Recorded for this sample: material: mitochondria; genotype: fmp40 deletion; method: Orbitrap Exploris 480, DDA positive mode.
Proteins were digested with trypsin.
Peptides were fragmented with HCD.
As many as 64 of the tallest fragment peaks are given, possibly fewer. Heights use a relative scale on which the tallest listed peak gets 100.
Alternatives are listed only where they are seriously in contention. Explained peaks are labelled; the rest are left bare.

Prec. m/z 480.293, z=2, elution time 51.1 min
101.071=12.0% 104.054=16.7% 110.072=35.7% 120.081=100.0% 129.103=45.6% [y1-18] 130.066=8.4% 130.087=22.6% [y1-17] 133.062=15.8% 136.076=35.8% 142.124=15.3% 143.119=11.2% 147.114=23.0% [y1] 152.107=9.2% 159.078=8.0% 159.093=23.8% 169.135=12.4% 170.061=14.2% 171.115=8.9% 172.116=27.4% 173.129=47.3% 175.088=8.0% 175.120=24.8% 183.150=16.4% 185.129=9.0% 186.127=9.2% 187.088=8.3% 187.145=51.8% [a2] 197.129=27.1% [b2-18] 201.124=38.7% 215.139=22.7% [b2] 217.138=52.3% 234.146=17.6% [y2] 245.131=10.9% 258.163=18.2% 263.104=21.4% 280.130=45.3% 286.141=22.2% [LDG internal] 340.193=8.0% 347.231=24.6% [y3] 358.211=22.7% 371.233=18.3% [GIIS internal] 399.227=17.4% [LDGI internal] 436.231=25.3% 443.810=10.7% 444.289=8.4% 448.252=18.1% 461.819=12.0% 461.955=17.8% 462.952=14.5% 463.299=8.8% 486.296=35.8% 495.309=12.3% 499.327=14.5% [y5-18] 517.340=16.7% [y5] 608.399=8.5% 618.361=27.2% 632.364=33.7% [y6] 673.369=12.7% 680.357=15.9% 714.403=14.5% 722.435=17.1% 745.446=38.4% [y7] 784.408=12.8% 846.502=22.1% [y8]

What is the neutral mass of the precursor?
The value is 958.571 Da, the product of (m/z − 1.00728) and 2.

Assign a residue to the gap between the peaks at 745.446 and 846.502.
Peak-to-peak difference 101.056; matches threonine (T), residue mass 101.048.

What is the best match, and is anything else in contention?
LTLDGIISK
ID confidence: confident

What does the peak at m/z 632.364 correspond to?
m/z 632.364 represents y6, namely the last 6 residues (DGIISK), charge 1+.

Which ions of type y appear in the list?
y1, y2, y3, y5, y6, y7 and y8.

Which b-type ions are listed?
b2.